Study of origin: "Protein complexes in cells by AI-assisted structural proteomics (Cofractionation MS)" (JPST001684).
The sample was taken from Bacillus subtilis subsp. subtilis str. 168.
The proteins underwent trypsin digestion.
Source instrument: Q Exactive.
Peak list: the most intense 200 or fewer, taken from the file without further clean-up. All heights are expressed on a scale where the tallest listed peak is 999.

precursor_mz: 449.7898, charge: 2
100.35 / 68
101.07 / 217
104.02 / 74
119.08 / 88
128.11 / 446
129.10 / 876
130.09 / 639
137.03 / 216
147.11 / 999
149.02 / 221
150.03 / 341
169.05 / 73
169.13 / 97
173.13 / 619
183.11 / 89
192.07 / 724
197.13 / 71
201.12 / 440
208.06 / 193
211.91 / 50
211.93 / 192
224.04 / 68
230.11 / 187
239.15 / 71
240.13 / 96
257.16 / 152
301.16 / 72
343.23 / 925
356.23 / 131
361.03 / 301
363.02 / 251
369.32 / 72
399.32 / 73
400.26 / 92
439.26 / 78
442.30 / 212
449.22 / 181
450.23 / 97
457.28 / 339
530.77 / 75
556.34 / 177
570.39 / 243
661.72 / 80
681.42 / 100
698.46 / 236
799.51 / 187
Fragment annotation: 147.11 y1 +K, 343.23 y3 +PV, 442.30 y4 +V, 570.39 y5 +K, 698.46 y6 +Q, 799.51 y7 +T, 400.26 y7²⁺, 201.12 b2 +VT, 457.28 b4 +QK, 129.10 y1-H2O, 130.09 y1-NH3, 681.42 y6-NH3, 183.11 b2-H2O, 439.26 b4-H2O, 173.13 a2, 169.13 internal-VP-CO, 197.13 internal-VP, 230.11 internal-TQ, 257.16 internal-QK, 356.23 internal-QKV, 101.07 imm. Q
Likeliest peptide: VTQKVPVK [99%]
Modifications: none; Chemical formula: C41H75N11O11; Calculated mass: 897.5648 Da; Error: +0.3 ppm; Cleavages seen: 6 of 7; Protein's organism: Bacillus subtilis; Measured neutral mass: 897.565 Da